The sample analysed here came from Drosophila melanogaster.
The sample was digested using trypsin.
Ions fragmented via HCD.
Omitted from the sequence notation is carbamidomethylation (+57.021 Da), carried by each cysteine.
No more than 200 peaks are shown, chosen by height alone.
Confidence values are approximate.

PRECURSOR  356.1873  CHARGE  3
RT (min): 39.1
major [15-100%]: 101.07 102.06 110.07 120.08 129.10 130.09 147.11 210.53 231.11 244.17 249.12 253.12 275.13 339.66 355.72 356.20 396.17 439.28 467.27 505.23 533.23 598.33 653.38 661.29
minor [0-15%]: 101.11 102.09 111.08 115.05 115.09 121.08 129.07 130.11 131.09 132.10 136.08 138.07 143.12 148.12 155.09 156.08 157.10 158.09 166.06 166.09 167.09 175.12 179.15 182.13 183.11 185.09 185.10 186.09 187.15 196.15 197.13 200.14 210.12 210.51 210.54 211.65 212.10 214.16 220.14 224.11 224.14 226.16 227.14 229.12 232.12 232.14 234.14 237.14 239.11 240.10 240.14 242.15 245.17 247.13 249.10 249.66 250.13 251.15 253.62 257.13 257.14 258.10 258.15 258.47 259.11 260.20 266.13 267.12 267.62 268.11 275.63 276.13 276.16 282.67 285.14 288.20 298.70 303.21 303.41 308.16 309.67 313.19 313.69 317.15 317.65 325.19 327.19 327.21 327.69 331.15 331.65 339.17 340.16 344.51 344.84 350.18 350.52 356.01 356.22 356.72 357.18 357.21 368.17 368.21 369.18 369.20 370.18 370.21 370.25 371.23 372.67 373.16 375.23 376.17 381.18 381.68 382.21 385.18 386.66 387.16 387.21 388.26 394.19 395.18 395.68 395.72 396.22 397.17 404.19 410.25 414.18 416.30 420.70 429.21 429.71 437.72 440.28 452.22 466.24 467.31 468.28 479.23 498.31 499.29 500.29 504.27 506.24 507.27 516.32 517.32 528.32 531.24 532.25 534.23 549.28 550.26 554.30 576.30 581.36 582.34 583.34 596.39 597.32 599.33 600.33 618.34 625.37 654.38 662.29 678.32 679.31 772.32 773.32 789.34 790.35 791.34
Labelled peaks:
mz,ion
101.07,imm Q
101.11,imm K
102.06,a1
110.07,imm H
111.08,imm H isotope
120.08,imm F
121.08,imm F isotope
129.10,y1-H2O
130.09,y1-NH3
130.11,y1-H2O isotope
131.09,y1-NH3 isotope
147.11,y1
148.12,y1 isotope
249.12,a2
250.13,a2 isotope
259.11,b2-H2O
260.20,y2
267.12,b4-H2O++
267.62,b4-H2O++ isotope
327.19,y5++
327.69,y5++ isotope
331.15,b5-H2O++
331.65,b5-H2O++ isotope
350.18,precursor-H2O+++
350.52,precursor-H2O+++ isotope
370.21,int. QQI
370.25,y3-H2O
371.23,y3-NH3
387.21,y6-NH3++
388.26,y3
394.19,int. HQQ
395.18,b6-H2O++
395.68,b6-H2O++ isotope
395.72,y6++
396.17,b3-H2O
396.22,y6++ isotope
397.17,b3-H2O isotope
404.19,b6++
414.18,b3
452.22,b7-NH3++
498.31,y4-H2O
499.29,y4-NH3
500.29,y4-NH3 isotope
507.27,int. HQQI
516.32,y4
531.24,int. HHQQ
532.25,int. HHQQ isotope
533.23,b4-H2O
534.23,b4-H2O isotope
550.26,int. FHHQ
653.38,y5
654.38,y5 isotope
661.29,b5-H2O
662.29,b5-H2O isotope
789.34,b6-H2O
790.35,b6-H2O isotope
791.34,b6-H2O 2nd isotope
Proposed sequence: EFHHQQIK [99%]
Modified residues: none; Precursor mass error: +4.2 ppm; Explained intensity: 45%; Cleavages seen: 6 of 7; Order not fixed by the main ion series: E1-F2